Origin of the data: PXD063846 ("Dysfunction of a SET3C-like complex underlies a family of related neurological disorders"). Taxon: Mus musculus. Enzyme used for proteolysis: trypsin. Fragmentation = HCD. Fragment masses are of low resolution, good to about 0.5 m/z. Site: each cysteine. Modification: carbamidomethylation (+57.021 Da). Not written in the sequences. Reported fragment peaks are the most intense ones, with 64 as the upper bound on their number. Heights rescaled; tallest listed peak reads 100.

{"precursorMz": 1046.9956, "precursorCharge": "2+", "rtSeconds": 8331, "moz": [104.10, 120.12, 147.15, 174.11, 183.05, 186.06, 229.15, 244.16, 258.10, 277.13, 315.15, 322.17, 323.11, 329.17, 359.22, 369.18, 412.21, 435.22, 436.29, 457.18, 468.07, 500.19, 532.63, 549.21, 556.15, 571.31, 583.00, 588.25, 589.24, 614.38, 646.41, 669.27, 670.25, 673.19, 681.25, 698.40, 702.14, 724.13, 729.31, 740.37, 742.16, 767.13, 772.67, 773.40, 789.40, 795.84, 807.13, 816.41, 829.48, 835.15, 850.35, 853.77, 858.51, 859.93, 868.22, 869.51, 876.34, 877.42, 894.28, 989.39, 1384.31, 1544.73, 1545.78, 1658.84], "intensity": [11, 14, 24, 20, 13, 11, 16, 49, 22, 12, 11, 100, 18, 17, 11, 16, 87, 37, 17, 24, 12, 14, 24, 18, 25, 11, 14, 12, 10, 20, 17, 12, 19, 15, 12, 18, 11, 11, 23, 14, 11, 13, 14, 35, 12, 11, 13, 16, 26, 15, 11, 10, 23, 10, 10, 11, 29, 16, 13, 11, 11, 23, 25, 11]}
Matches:
#1 MW[Trp->Kynurenin]INPCAQVIFDSDPAPK - 85%
Modifications: oxidation to kynurenine on W2
Elemental formula: C93H141N23O28S2
Explained intensity: 42%
Bonds covered: 12 of 17
From protein: RNA polymerase II-associated factor 1 homolog (Paf1, Q8K2T8)
Protein positions: 213-230
Species: Mus musculus
Interpreted peaks:
120.12 → Imm-F
147.15 → y1+
244.16 → y2+
315.15 → y3+
322.17 → b2+
412.21 → y4+
435.22 → b3+
549.21 → b4+
614.38 → y6+
646.41 → b5+
729.31 → y7+
789.40 → b6-NH3+
876.34 → y8+
989.39 → y9+
1544.73 → y14+
1545.78 → y14+ M+1
1658.84 → y15+